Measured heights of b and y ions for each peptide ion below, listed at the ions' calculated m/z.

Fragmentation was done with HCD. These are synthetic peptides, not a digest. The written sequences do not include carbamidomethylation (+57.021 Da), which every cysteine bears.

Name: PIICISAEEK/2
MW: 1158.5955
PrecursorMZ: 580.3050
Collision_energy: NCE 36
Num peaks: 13
147.1128 168 y1+
211.1441 999 b2+
276.1554 268 y2+
324.2282 146 b3+
405.1980 115 y3+
476.2351 213 y4+
484.2588 115 b4+
563.2672 512 y5+
597.3429 40 b5+
676.3512 344 y6+
836.3818 759 y7+
949.4659 965 y8+
1062.5499 198 y9+

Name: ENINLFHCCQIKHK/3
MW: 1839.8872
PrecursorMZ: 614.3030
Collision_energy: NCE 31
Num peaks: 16
147.1128 216 y1+
244.0928 371 b2+
284.1717 413 y2+
412.2667 138 y3+
487.2390 34 y7++
555.7684 504 y8++
629.3026 676 y9++
685.8447 430 y10++
742.8661 999 y11++
799.4081 450 y12++
813.4399 85 y6+
847.8981 97 b13++
856.4296 82 y13++
973.4706 243 y7+
1110.5295 107 y8+
1257.5979 38 y9+

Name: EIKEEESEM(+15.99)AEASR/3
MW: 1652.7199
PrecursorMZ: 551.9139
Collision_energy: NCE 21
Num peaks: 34
175.1190 32 y1+
231.6190 19 y4++
243.1339 62 b2+
262.1510 107 y2+
267.1375 71 y5++
333.1881 349 y3+
340.6552 576 y6++
371.2289 13 b3+
379.6820 18 b6++
405.1765 187 y7++
423.1980 17 b7++
448.6925 204 y8++
462.2307 554 y4+
487.7193 117 b8++
500.2715 16 b4+
513.2139 38 y9++
533.2678 999 y5+
561.2370 286 b9++
577.7352 9 y10++
596.7556 117 b10++
629.3141 42 b5+
642.2564 13 y11++
661.2769 68 b11++
680.3032 511 y6+
696.7954 20 b12++
706.3039 260 y12++
758.3567 106 b6+
762.8459 10 y13++
809.3458 125 y7+
845.3887 56 b7+
896.3778 35 y8+
974.4313 114 b8+
1121.4667 16 b9+
1192.5038 9 b10+

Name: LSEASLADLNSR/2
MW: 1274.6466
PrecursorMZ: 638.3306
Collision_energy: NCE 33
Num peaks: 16
175.1190 292 y1+
201.1234 405 b2+
262.1510 61 y2+
330.1660 163 b3+
376.1939 128 y3+
401.2031 94 b4+
488.2351 58 b5+
489.2780 493 y4+
601.3192 56 b6+
604.3049 465 y5+
675.3420 999 y6+
788.4261 501 y7+
875.4581 923 y8+
946.4952 593 y9+
1075.5378 192 y10+
1162.5698 258 y11+

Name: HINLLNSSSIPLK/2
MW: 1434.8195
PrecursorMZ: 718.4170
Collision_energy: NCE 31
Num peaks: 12
147.1128 462 y1+
251.1503 506 b2+
260.1969 105 y2+
357.2496 999 y3+
478.2773 147 b4+
845.4727 156 y8+
879.4683 154 b8+
958.5568 126 y9+
966.5003 92 b9+
1079.5844 144 b10+
1185.6837 490 y11+
1298.7678 78 y12+

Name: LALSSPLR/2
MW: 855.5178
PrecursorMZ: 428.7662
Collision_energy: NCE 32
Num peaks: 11
175.1190 120 y1+
185.1284 560 b2+
236.6475 10 y4++
288.2030 13 y2+
298.2125 34 b3+
336.7056 20 y6++
385.2558 140 y3+
472.2878 239 y4+
559.3198 829 y5+
672.4039 999 y6+
743.4410 438 y7+